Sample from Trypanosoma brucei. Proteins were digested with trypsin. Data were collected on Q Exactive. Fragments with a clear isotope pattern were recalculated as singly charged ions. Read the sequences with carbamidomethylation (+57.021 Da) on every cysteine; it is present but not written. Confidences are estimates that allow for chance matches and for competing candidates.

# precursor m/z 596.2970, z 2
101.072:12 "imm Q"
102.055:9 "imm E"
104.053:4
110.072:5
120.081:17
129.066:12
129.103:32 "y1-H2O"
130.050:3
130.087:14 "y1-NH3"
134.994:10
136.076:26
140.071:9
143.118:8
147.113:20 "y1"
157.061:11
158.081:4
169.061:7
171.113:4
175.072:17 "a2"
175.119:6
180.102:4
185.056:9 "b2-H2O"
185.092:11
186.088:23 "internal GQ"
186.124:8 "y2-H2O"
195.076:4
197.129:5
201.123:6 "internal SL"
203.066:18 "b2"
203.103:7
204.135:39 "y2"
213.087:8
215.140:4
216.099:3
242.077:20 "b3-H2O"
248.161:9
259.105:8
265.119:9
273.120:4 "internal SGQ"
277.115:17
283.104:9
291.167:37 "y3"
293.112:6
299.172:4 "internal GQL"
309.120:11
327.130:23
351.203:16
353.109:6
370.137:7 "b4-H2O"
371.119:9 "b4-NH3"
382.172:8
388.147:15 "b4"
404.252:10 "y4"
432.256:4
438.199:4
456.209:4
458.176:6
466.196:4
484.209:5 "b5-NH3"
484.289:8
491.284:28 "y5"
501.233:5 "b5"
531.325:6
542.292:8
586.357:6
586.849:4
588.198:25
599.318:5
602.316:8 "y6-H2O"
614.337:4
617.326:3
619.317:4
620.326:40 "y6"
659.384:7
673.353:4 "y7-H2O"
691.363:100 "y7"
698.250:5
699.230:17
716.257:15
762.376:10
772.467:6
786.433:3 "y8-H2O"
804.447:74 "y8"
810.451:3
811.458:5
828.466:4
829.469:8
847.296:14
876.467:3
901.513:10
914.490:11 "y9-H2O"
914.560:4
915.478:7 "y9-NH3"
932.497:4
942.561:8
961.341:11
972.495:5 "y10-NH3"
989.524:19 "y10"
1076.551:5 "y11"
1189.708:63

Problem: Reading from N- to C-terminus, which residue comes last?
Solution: Residue: lysine (K).

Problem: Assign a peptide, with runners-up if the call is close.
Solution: N(deam)SGQLAESLSGK (98%)

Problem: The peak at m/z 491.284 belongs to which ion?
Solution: You are looking at y5 at m/z 491.284, which corresponds to the last 5 residues (SLSGK), charge 1+.

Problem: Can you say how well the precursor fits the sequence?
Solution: The theoretical value, m/z 596.2962, yields a relative error of +1.3 ppm.